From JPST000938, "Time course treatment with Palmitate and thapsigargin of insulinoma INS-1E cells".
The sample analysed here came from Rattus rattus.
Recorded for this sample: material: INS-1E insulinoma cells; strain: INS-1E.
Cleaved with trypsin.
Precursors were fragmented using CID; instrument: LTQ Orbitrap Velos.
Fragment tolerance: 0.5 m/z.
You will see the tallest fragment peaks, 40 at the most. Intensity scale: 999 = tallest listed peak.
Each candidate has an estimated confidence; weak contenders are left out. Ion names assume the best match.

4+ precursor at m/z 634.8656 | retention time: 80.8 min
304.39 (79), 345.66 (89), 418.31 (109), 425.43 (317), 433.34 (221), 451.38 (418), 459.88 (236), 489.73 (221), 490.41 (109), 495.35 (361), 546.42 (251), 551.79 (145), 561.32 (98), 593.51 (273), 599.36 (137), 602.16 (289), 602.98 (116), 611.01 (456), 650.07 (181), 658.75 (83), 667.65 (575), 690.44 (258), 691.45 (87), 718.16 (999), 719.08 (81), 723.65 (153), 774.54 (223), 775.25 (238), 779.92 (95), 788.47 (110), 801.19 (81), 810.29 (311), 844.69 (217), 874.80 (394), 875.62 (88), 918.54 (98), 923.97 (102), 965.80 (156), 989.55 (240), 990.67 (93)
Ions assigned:
y2++: 304.39
y4++: 425.43
y6++: 546.42
y7++: 611.01
y8++: 667.65
y9++: 718.16
y10++: 774.54
y11++: 810.29
y12++: 874.80
y13++: 923.97
b1+: 433.34
b2+: 561.32
b3+: 690.44
b5+: 918.54
b6+: 989.55
b6++: 495.35
b10++: 723.65
b11++: 779.92
b12++: 844.69
b14++: 965.80
y11-H2O++: 801.19
b8-H2O++: 593.51
b9-H2O++: 650.07
b3+ iso1: 691.45
b6+ iso1: 990.67
Plausible peptides:
* [+304.2054]-QQEVEAITLELEELK[+304.2054]R - 0.99
Modified residues: an iTRAQ 8-plex tag on the N-terminus and an iTRAQ 8-plex tag on K15 | Elemental formula: C97[13C]14H190N28[15N]2O36 | Calculated mass: 2535.4369 Da | Error: -1.4 ppm | Explained intensity: 72% | Bonds covered: 13 of 15 | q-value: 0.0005 | Order not shown by the fragments: E13-L14, K15-R16